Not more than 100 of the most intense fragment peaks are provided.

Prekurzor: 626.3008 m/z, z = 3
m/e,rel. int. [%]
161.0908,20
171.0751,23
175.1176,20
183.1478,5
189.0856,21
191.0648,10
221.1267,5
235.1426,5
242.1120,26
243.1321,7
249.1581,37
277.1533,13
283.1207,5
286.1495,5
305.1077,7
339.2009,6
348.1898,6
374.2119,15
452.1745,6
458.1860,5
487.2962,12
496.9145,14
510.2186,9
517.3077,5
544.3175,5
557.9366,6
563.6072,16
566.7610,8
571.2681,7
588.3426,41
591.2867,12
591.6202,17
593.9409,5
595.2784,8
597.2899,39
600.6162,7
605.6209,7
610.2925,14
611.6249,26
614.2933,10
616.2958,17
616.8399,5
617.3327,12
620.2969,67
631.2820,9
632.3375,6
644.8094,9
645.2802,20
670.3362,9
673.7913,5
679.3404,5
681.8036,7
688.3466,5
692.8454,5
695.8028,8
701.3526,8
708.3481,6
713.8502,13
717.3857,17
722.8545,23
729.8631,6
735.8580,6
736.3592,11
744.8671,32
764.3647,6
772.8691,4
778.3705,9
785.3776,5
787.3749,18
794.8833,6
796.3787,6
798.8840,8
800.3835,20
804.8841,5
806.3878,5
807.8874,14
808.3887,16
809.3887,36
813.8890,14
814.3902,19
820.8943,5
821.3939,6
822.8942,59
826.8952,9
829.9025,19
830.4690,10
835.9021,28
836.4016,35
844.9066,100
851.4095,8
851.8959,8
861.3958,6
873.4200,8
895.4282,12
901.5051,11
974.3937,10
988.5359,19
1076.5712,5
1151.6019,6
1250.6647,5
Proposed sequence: no confident match

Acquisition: The enzyme used for digestion was trypsin. MS instrument: Orbitrap Fusion Lumos | fragmentation: HCD.